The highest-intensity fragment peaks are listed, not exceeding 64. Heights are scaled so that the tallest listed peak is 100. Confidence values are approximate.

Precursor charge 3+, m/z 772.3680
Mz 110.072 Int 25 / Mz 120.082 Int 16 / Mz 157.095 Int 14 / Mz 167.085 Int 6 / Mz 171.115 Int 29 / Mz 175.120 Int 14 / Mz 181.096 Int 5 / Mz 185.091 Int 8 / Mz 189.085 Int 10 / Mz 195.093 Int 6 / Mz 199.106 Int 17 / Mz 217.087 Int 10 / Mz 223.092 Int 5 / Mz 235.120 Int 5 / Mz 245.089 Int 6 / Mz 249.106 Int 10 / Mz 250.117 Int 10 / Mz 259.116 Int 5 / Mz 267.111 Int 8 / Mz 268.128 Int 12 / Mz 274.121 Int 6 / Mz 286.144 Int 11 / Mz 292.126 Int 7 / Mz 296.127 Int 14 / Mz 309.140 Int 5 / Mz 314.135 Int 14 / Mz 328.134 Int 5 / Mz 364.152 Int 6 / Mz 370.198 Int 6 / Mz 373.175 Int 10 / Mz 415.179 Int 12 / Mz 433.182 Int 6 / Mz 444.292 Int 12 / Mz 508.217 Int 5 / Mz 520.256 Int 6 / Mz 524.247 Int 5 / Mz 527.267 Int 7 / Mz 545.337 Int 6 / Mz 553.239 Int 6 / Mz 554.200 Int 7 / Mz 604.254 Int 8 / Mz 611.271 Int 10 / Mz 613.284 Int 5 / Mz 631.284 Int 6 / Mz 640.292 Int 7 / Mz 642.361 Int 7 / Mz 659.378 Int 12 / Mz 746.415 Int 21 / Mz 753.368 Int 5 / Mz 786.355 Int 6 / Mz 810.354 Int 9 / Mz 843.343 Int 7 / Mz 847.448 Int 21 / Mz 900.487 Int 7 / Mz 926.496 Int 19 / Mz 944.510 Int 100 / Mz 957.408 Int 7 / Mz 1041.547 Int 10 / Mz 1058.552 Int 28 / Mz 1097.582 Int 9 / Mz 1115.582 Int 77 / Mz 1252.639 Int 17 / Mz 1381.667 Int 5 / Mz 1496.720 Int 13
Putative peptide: TPSEFSGLDEHGNPTSNTGVLR (99%)
Calculated mass: 2314.0826 Da | Explained intensity: 70% | Cleavages seen: 15 of 21 | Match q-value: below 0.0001 | From protein: Thiosulfate sulfurtransferase (thtR, P71121) | Residues: 182-203 | Observed mass: 2314.082 Da
Identified fragments: Imm-H (110.072) | Imm-F (120.082) | internal GV (157.095) | a2 (171.115) | y1 (175.120) | b2-H2O (181.096) | internal PS (185.091) | internal TS (189.085) | b2 (199.106) | b3-H2O (268.128) | b3 (286.144) | internal FSG (292.126) | internal PSE (314.135) | b4 (415.179) | y4 (444.292) | y5 (545.337) | b6-H2O (631.284) | y6-NH3 (642.361) | y6 (659.378) | y7 (746.415) | y8 (847.448) | y9-H2O (926.496) | y9 (944.510) | y10-NH3 (1041.547) | y10 (1058.552) | y11-H2O (1097.582) | y11 (1115.582) | y12 (1252.639) | y13 (1381.667) | y14 (1496.720)

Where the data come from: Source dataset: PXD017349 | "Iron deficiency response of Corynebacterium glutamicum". The analysed material came from Corynebacterium glutamicum ATCC 13032. Sample conditions: strain: ATCC 13032; genotype: wild type; material: cells; medium: glucose minimal medium; time: late exponential phase; treatment: regular iron; dose: 36 µM iron. Digestion of the proteins employed trypsin. Mass spectrometer used: TripleTOF 6600.